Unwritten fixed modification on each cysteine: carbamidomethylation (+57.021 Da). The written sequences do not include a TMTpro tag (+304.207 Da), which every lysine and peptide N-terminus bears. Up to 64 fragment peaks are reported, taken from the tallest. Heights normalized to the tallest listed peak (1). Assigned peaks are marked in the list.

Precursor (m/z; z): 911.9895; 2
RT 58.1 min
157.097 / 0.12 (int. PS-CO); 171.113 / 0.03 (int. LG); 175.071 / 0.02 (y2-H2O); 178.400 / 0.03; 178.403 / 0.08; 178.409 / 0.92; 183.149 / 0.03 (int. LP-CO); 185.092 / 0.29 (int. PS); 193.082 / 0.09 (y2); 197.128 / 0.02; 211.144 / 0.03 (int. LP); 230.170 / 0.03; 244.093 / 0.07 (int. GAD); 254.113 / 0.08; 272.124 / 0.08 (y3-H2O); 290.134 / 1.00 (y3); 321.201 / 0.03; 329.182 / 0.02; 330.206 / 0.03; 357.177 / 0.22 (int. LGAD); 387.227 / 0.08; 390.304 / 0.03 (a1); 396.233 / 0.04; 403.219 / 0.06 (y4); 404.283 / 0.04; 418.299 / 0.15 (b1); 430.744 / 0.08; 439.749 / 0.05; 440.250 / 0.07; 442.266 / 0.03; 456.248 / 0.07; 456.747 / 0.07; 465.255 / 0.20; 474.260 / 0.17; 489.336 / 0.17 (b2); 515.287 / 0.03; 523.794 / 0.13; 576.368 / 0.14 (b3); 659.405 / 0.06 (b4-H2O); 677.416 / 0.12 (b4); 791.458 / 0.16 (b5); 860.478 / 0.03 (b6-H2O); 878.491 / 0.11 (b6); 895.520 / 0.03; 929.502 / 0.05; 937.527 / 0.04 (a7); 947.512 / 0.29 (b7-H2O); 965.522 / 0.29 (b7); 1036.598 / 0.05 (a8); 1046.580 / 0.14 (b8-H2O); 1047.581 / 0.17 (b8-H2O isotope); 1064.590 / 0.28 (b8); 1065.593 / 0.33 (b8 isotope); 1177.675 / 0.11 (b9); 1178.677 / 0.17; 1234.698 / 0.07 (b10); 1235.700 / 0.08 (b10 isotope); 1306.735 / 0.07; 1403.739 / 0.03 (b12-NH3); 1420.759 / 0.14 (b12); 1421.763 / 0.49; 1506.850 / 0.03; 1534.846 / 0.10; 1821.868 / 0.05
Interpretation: LASTNSSVLGADLPSS 99%
Theoretical neutral mass: 1821.9645 Da; Intensity explained: 60%; Source protein: Treacle protein (TCOF1, Q13428); Measured neutral mass: 1821.964 Da; Specificity: one end was not made by the enzyme

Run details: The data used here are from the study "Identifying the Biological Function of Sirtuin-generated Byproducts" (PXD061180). Origin (species): Homo sapiens. Sample conditions: strain: HCT116; material: cell lysate; extract: soluble fraction after 48-58 °C heat gradient; multiplexed treatments: water control, O-acetyl-ADP-ribose, ADP-ribose, nicotinamide, NAD, AMP (1 mM each). Enzyme: trypsin. Peptides were fragmented with HCD and the spectra were recorded on Orbitrap Fusion Lumos.